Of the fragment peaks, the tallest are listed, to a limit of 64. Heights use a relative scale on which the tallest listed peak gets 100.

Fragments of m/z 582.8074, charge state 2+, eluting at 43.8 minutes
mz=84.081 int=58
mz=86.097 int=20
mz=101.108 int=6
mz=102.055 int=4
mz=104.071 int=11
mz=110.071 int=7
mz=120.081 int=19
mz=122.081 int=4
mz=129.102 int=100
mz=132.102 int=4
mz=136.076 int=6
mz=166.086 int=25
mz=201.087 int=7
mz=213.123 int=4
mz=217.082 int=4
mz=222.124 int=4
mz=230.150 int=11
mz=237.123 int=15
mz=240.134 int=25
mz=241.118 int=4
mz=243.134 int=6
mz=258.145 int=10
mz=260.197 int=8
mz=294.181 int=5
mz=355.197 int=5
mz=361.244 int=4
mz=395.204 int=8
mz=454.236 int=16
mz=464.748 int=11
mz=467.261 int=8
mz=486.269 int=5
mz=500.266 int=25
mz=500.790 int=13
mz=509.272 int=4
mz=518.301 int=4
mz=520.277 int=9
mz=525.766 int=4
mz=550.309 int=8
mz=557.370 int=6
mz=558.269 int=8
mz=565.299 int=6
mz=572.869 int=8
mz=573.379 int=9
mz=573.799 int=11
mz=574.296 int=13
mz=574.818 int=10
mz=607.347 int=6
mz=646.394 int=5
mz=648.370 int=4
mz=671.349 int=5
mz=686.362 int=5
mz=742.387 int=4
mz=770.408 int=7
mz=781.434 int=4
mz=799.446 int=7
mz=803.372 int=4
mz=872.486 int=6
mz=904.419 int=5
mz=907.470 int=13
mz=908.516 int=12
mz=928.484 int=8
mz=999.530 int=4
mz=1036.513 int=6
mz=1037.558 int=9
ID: KEHYKIEAF (99%)
Modifications: none; Monoisotopic mass: 1163.5975 Da; Explained intensity: 55%; Cleavages seen: 8 of 8; Species: Homo sapiens; Stretches of unproven order: none
Interpreted peaks: 84.08 (immonium K-NH3); 86.10 (immonium L/I); 101.11 (a1); 102.06 (immonium E); 110.07 (immonium H); 120.08 (immonium F); 136.08 (immonium Y); 166.09 (y1); 201.09 (internal-EA); 230.15 (a2); 237.12 (y2); 240.13 (b2-H2O); 241.12 (b2-NH3); 243.13 (internal-IE); 258.15 (b2); 395.20 (b3); 454.24 (y7 2+); 464.75 (b7 2+); 500.27 (b8 2+); 558.27 (b4); 573.80 (p-H2O 2+); 574.30 (p-NH3 2+); 607.35 (y5); 686.36 (b5); 770.41 (y6); 781.43 (b6-H2O); 799.45 (b6); 907.47 (y7); 928.48 (b7); 999.53 (b8); 1036.51 (y8)
Further peaks fit a co-eluting peptide: KEFLKPEKF, charge 2, m/z 583.34; its peaks: 294.18 (y2); 518.30 (b4); 520.28 (y4); 646.39 (b5); 648.37 (y5); 872.49 (b7)

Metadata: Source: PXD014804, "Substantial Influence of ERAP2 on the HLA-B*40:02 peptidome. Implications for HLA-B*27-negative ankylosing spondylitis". Organism of origin: Homo sapiens. Sample details: strain: HMy2.C1R transfected with HLA-B*40:02; material: B lymphoblastoid cells; extract: HLA class I-bound peptides (W6/32 immunoaffinity, acid elution). These are peptides measured without any protease digest. Fragment spectra were generated by HCD and measured on Q Exactive.